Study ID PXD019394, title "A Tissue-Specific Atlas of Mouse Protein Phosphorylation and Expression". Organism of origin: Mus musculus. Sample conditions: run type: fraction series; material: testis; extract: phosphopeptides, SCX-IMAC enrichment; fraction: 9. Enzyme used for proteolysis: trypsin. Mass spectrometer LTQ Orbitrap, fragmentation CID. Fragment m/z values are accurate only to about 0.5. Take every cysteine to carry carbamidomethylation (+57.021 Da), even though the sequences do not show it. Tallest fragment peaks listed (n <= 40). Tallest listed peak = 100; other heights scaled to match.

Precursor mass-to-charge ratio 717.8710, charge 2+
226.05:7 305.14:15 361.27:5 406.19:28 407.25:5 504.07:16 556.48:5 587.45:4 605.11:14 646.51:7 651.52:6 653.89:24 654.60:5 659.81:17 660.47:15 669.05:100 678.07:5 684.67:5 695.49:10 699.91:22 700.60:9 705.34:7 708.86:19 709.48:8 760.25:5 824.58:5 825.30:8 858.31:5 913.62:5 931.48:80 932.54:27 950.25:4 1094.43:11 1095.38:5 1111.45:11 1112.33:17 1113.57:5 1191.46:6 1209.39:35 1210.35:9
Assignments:
646.51 → y_6
931.48 → y_9 +PTS
1112.33 → y_10 +T[Phospho]
1209.39 → y_11 +P
653.89 → y_12^2 +P
226.05 → b_2 +KP
504.07 → b_4 +PT[Phospho]
1094.43 → y_10-H2O
1111.45 → y_11-H3PO4
1191.46 → y_11-H2O
305.14 → b_3-H2O
406.19 → b_4-H3PO4
605.11 → y_11^2 or y_12-H3PO4^2
669.05 → precursor-H3PO4^2
708.86 → precursor-H2O^2
407.25 → b_4-H3PO4 M+1
932.54 → y_9 M+1
1210.35 → y_11 M+1
Proposed peptide: KPPT[Phospho]PTSVLTTGR (85%)
Calculated monoisotopic mass: 1433.7279 Da | Matched intensity: 72% | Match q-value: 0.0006 | Protein's organism: Mus musculus | Measured neutral mass: 1433.727 Da | Residues whose order the peaks leave open: P5-S7, V8-R13